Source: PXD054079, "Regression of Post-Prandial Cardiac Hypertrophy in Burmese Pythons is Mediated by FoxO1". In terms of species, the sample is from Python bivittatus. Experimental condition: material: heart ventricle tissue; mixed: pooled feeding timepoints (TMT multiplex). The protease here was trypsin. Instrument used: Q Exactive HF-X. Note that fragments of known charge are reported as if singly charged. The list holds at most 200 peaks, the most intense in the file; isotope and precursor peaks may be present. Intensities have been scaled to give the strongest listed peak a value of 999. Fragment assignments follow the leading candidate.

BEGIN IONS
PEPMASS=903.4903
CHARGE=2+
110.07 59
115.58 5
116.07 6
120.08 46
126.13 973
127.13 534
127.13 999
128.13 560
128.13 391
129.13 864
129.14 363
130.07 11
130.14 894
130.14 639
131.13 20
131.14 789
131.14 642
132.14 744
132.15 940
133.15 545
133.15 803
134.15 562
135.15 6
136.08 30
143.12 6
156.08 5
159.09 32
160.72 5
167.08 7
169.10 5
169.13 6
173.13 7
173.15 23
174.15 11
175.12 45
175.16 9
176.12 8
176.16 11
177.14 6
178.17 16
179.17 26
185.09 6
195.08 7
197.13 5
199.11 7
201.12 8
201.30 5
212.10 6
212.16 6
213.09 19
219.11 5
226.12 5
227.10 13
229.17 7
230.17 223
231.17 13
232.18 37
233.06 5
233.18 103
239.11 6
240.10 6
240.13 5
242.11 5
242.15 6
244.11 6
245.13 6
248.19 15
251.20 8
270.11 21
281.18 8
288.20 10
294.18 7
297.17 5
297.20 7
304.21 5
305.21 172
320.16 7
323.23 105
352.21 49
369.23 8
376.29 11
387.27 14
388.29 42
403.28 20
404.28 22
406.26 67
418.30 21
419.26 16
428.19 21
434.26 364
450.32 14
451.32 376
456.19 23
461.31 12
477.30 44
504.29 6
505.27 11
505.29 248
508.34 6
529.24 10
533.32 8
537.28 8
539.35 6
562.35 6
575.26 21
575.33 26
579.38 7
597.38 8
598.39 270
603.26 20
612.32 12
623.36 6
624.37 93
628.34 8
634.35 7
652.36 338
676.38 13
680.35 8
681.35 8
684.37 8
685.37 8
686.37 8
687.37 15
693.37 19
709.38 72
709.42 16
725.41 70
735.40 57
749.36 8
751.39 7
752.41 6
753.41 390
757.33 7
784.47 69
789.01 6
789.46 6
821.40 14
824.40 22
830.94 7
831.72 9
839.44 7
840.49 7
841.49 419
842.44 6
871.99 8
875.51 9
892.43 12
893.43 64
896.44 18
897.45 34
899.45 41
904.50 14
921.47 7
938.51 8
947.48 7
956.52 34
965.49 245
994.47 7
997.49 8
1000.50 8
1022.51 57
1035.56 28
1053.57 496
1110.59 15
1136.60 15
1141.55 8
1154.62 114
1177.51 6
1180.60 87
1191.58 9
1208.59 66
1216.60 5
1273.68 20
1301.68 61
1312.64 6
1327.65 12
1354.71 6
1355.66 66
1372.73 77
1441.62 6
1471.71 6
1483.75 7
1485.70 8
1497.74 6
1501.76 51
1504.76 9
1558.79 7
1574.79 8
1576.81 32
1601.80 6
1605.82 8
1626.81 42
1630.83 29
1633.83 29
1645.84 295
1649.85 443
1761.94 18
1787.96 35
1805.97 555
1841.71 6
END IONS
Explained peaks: y1 +K(tmtpro) (451.32); y2 +F (598.39); y3 +W (784.47); y4 +G (841.49); y5 +D (956.52); y6 +P (1053.57); y7 +T (1154.62); y8 +F (1301.68); y9 +A (1372.73); b1 +(tmtpro)-E (434.26); b2 +A (505.29); b3 +F (652.36); b4 +T (753.41); b6 +PD (965.49); b7 +G (1022.51); b8 +W (1208.59); b9 +F (1355.66); y5-H2O (938.51); y6-H2O (1035.56); y7-H2O (1136.60); y9-H2O (1354.71); b3-H2O (634.35); b4-H2O (735.40); b6-H2O (947.48); a1 (406.26); a2 (477.30); a3 (624.37); a4 (725.41); a8 (1180.60); precursor (1805.97); internal PD-CO (185.09); internal TP (199.11); internal PD (213.09); internal AF (219.11); internal GW (244.11); internal PDG (270.11); internal AFT (320.16); internal PDGW (456.19); internal PDGWF (603.26); imm F (120.08); imm W (159.09); intact tag (305.21); tag reporter (126.13); tag reporter (127.13); tag reporter (127.13); tag reporter (128.13); tag reporter (128.13); tag reporter (129.13); tag reporter (129.14); tag reporter (130.14); tag reporter (130.14); tag reporter (131.13); tag reporter (131.14); tag reporter (131.14); tag reporter (132.14); tag reporter (132.15); tag reporter (133.15); tag reporter (133.15); tag reporter (134.15); tag reporter (135.15)
Proposed peptide: (tmtpro)-EAFTPDGWFK(tmtpro)
Confidence: firm
Precursor mass error: +0.8 ppm
Backbone bonds with an ion: 9 of 9
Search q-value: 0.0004
From protein: Malonate--CoA ligase ACSF3, mitochondrial (ACSF3, A0A9F5MUZ1)
Position in protein: 476-485
Organism: Python bivittatus
Observed mass: 1804.966 Da